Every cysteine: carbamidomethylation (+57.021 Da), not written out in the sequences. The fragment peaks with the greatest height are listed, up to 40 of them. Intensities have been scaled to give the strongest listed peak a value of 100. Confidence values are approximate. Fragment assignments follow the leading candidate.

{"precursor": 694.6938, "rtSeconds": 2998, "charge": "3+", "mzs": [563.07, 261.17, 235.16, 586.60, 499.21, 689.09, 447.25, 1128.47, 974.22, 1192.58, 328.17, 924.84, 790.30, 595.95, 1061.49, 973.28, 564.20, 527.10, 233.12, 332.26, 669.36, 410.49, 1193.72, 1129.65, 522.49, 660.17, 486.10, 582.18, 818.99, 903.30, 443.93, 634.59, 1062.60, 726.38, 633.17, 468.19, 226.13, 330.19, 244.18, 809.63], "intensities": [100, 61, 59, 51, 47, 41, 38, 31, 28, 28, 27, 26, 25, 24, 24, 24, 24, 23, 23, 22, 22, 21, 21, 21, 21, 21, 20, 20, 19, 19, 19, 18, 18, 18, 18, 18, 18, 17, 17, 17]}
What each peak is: 235.16: b2, 244.18: y2-NH3, 261.17: y2, 330.19: b3-H2O, 410.49: b7++, 447.25: y3, 522.49: b9-H2O++, 586.60: b10-H2O++, 633.17: y5, 689.09: precursor-H2O+++, 809.63: b14-H2O++, 924.84: y15++, 973.28: y16++, 1061.49: b9, 1062.60: b9 isotope
Likeliest peptide: HPLTDK[+70.0419]GIEQFLADWNK
Match confidence: low, 45%
Neutral mass: 2081.060 Da

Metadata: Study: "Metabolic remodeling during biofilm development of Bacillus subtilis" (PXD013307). Species of origin: Bacillus subtilis subsp. subtilis NCIB 3610 = ATCC 6051 = DSM 10. Recorded for this sample: strain: NCIB 3610; material: pellicle biofilm cells; time: 32 h. Digested with trypsin. The peptide ions were fragmented by HCD. Fragment tolerance: 0.5 m/z.